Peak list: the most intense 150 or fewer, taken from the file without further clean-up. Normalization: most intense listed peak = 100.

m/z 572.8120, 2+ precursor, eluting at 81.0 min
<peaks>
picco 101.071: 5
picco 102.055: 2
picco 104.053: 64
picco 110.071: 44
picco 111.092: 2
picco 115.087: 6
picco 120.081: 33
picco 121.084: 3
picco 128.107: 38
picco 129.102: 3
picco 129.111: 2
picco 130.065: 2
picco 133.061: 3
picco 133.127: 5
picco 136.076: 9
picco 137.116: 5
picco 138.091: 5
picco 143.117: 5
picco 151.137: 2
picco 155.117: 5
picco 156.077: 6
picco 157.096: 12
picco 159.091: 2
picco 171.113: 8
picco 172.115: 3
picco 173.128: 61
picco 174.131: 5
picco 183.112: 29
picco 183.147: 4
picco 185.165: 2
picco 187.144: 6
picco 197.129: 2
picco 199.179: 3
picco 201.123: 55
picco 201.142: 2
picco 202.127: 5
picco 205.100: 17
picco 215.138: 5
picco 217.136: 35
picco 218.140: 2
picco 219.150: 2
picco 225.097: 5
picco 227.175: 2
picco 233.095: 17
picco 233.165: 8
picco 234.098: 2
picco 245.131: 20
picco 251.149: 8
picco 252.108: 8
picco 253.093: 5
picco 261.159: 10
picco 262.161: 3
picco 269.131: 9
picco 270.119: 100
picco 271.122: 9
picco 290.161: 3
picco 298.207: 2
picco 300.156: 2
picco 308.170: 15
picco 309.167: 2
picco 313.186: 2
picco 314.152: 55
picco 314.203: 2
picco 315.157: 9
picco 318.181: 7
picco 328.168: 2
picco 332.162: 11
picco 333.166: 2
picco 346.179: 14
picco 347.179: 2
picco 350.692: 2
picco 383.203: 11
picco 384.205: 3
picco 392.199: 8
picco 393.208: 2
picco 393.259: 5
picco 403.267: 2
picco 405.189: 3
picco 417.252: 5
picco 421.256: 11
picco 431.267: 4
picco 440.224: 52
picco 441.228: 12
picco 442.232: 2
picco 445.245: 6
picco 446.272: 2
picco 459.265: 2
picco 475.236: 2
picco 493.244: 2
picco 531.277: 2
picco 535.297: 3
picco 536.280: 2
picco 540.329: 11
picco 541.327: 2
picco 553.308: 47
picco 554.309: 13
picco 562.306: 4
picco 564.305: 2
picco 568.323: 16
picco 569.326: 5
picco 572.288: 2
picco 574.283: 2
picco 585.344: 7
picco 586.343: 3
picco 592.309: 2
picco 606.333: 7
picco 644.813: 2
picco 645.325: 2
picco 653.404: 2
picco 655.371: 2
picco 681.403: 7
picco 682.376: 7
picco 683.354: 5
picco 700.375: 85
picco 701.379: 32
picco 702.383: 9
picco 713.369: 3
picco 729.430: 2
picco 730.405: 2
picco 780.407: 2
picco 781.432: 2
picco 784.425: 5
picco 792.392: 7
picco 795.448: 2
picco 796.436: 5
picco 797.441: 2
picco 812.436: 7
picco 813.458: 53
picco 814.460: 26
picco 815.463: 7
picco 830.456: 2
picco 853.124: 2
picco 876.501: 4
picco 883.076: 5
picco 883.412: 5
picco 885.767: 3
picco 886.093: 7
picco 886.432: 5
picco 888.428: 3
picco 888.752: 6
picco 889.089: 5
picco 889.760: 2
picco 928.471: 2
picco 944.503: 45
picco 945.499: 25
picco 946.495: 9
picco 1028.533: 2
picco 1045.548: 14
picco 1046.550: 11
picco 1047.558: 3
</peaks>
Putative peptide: VTMLFLGLHN (confidence 99%)
Molecular formula: C53H85N13O13S | Theoretical neutral mass: 1143.6111 Da | From protein: Aspartate--tRNA ligase, cytoplasmic (DARS1, P14868) | Protein positions: 476-485 | Taxon: Homo sapiens | Precursor neutral mass: 1143.609 Da | Residues the ladder does not order: none
Labelled peaks:
133.061: y1
270.119: y2
383.203: y3
440.224: y4
553.308: y5
700.375: y6
350.692: y6 2+
813.458: y7
944.503: y8
1045.548: y9
201.123: b2
332.162: b3
445.245: b4
592.309: b5
252.108: y2-H2O
253.093: y2-NH3
536.280: y5-NH3
683.354: y6-NH3
796.436: y7-NH3
183.112: b2-H2O
314.152: b3-H2O
173.128: a2
417.252: a4
143.117: internal-LG-CO
171.113: internal-LG
205.100: internal-TM-CO
217.136: internal-ML-CO
233.095: internal-TM
233.165: internal-LF-CO
245.131: internal-ML
251.149: internal-LH
261.159: internal-LF
308.170: internal-GLH
318.181: internal-FLG
328.168: internal-TML-H2O
346.179: internal-TML
392.199: internal-MLF
421.256: internal-LGLH
431.267: internal-LFLG
493.244: internal-TMLF
104.053: immonium M
110.071: immonium H
120.081: immonium F
121.084: immonium F M+1
174.131: a2 M+1
202.127: b2 M+1
218.140: internal-ML-CO M+1
234.098: internal-TM M+1
262.161: internal-LF M+1
271.122: y2 M+1
315.157: b3-H2O M+1
333.166: b3 M+1
347.179: internal-TML M+1
384.205: y3 M+1
441.228: y4 M+1
442.232: y4 M+2
554.309: y5 M+1
701.379: y6 M+1
702.383: y6 M+2
797.441: y7-NH3 M+1
814.460: y7 M+1
815.463: y7 M+2
945.499: y8 M+1
946.495: y8 M+2
1046.550: y9 M+1
1047.558: y9 M+2

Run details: Source organism: Homo sapiens. Recorded for this sample: extract: whole proteome; method: triplex SILAC (light/medium/heavy), basic reversed-phase fractionation, Q Exactive; silac mix: light lenalidomide 1 uM, medium lenalidomide 10 uM, heavy DMSO; fraction: 10. The technique used to fragment the peptides was HCD.